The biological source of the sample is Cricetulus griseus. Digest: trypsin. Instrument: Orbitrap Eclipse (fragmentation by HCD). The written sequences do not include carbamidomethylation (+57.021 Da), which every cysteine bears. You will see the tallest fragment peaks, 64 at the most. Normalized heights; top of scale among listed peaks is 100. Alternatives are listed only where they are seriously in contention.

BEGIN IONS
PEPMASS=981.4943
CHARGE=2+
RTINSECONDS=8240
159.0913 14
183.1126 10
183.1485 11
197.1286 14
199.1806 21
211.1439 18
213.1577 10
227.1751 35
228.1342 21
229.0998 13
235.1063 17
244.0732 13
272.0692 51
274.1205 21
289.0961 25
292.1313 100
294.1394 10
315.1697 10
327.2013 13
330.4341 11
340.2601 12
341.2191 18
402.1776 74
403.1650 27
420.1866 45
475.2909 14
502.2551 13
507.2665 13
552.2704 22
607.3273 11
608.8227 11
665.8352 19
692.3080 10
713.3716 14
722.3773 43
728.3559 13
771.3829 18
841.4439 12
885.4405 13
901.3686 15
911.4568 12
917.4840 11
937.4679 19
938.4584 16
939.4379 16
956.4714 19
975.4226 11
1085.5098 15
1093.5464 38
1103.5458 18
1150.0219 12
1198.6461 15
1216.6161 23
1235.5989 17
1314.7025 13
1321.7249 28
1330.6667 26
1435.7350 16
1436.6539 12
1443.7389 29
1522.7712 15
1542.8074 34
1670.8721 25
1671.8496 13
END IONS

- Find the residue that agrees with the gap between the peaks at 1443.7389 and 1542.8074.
  The separation is 99.0685, consistent with valine (V) at residue mass 99.0684.

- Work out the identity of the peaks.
  292.1313 = y2, 420.1866 = y3, 771.3829 = b7, 885.4405 = b8, 956.4714 = b9, 1103.5458 = b10, 552.2704 = b10++, 1216.6161 = b11, 608.8227 = b11++, 1330.6667 = b12, 665.8352 = b12++, 1443.7389 = b13, 722.3773 = b13++, 1542.8074 = b14, 1670.8721 = b15, 274.1205 = y2-H2O, 402.1776 = y3-H2O, 403.1650 = y3-NH3, 938.4584 = b9-H2O, 939.4379 = b9-NH3, 1085.5098 = b10-H2O, 713.3716 = b13-H2O++, 213.1577 = int(LV), 228.1342 = int(LN), 289.0961 = int(QC), 327.2013 = int(NLV), 341.2191 = int(LNL)

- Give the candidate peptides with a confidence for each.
  - EVKGDLENAFLNLVQCI: confident